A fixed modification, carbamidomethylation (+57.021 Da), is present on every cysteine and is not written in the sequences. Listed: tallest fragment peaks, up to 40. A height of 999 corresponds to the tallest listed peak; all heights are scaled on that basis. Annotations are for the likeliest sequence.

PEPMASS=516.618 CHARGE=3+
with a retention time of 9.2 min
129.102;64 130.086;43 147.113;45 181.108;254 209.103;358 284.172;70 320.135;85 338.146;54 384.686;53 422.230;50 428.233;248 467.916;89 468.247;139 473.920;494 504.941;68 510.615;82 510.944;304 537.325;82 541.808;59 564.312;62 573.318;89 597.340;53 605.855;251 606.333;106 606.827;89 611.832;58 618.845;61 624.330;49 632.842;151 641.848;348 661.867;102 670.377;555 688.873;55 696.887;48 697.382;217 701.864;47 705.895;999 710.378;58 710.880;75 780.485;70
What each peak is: 705.90 (y11++) | 670.38 (y10++) | 209.10 (b2+) | 510.94 (precursor-NH3+++) | 181.11 (a2+) | 605.86 (y9++) | 697.38 (y11-NH3++) | 632.84 (b10++) | 661.87 (y10-NH3++) | 320.14 (b3-H2O+) | 510.62 (precursor-H2O+++) | 537.33 (y8++) | 780.49 (y6+) | 284.17 (y2+) | 129.10 (y1-H2O+) | 338.15 (b3+) | 384.69 (b6++) | 597.34 (y9-NH3++) | 624.33 (b10-NH3++) | 696.89 (y11-H2O++) | 147.11 (y1+) | 130.09 (y1-NH3+)
Hits:
#1 HAEHHRVLQRHK (confidence 0.99)
Mods: none
Calculated monoisotopic mass: 1546.8342 Da
Share of listed intensity explained: 65%
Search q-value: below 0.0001
From protein: Eukaryotic translation initiation factor 3 subunit A (LOC113502878, A0A7E5WI27)
Position in protein: 566-577
Organism: Trichoplusia ni

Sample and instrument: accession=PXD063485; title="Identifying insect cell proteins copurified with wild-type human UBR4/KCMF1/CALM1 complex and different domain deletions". The analysed material came from Trichoplusia ni. Complexes overexpressed in High Five cells, purified by HisTrap and size-exclusion chromatography; in-solution urea denaturation, DTT/IAA, digestion with trypsin, LysC or AspN (semi-specific N-terminal search); Orbitrap Exploris 480. Recorded for this sample: strain: High Five cells; material: purified recombinant human UBR4/KCMF1/CALM1 complex with copurified insect proteins; extract: HisTrap affinity and size-exclusion purification. The sample was digested using trypsin. For these measurements the instrument was Orbitrap Exploris 480 and fragmentation was done by HCD.